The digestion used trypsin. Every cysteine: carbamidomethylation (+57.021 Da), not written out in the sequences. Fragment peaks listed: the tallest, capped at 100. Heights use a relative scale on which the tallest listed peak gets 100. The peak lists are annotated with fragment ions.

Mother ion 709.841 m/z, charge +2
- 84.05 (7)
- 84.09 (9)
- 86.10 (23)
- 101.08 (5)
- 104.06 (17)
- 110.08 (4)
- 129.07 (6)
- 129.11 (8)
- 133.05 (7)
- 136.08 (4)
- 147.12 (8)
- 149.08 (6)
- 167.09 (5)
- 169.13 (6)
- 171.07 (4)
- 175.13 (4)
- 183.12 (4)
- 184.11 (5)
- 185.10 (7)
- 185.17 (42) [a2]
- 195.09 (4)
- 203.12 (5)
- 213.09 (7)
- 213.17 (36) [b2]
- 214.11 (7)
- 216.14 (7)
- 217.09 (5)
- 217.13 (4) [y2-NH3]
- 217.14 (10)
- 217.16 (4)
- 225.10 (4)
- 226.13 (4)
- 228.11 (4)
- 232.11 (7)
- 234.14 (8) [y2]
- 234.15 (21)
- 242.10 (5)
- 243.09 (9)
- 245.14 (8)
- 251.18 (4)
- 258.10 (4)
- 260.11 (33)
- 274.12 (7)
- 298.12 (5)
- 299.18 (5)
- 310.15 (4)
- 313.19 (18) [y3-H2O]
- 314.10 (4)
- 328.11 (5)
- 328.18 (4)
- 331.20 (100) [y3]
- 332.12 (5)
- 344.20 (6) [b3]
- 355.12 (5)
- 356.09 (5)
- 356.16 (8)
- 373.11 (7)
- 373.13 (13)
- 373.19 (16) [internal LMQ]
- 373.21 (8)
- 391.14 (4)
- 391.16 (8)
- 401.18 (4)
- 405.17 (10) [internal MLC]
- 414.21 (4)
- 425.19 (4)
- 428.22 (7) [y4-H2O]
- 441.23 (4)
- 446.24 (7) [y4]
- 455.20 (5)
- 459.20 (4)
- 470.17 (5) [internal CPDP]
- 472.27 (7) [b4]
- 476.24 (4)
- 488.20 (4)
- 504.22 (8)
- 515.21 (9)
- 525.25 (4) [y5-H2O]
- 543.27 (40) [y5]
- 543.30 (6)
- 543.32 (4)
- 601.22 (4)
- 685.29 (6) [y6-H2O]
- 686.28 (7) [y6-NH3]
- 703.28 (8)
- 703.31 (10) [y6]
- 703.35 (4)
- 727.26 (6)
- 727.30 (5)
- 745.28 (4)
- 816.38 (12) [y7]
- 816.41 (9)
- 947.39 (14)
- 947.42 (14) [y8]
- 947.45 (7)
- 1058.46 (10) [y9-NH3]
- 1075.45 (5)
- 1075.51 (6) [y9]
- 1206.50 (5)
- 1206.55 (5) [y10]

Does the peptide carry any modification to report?
No reportable modification.

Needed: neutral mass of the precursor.
In daltons, 1417.667, from (m/z − 1.00728) × 2.

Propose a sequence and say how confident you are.
VLMQMLCPDPSK (almost certain, 99%)

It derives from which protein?
Outer membrane protein HopI (BCM300_01094, A0A238GWC4, Helicobacter pylori), residues 89 to 100 (shared; other genes: 30).